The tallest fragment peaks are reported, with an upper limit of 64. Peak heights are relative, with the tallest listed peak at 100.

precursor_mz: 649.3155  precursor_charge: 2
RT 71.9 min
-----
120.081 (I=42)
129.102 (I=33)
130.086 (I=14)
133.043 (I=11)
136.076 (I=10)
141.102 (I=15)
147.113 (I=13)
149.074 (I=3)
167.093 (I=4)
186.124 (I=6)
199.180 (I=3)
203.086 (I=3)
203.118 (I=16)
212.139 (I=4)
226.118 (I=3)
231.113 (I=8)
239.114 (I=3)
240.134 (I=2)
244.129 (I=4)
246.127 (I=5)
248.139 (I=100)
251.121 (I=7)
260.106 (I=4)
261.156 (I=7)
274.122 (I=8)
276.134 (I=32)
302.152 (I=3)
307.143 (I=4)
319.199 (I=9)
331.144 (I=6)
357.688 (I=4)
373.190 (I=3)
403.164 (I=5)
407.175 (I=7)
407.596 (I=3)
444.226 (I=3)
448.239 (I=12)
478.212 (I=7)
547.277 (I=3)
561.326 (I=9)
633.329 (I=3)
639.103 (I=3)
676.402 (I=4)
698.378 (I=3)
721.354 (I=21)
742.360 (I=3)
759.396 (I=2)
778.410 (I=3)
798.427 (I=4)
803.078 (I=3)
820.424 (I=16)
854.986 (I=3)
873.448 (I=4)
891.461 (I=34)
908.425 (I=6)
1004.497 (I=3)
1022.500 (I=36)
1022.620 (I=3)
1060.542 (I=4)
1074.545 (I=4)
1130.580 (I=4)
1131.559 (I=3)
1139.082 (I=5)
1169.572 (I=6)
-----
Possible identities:
#1 [+57.0215]-AFMAVC[+57.0215]IETAK	80%
Fragment matches: 147.11 -> y1 +K | 319.20 -> y3 +TA | 448.24 -> y4 +E | 561.33 -> y5 +I | 721.35 -> y6 +C[+57.0215] | 820.42 -> y7 +V | 891.46 -> y8 +A | 1022.50 -> y9 +M | 1169.57 -> y10 +F | 276.13 -> b2 +[+57.0215]-AF | 407.18 -> b3 +M | 478.21 -> b4 +A | 129.10 -> y1-H2O | 130.09 -> y1-NH3 | 873.45 -> y8-H2O | 1004.50 -> y9-H2O | 248.14 -> a2 | 203.09 -> int MA | 246.13 -> int C[+57.0215]I-CO | 260.11 -> int VC[+57.0215] | 274.12 -> int C[+57.0215]I | 302.15 -> int MAV | 331.14 -> int AVC[+57.0215] | 373.19 -> int VC[+57.0215]I | 403.16 -> int C[+57.0215]IE | 444.23 -> int AVC[+57.0215]I | 120.08 -> immonium F | 133.04 -> immonium C(cam)

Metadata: Cleavage enzyme: trypsin. Run on Orbitrap Exploris 480, fragmented with HCD.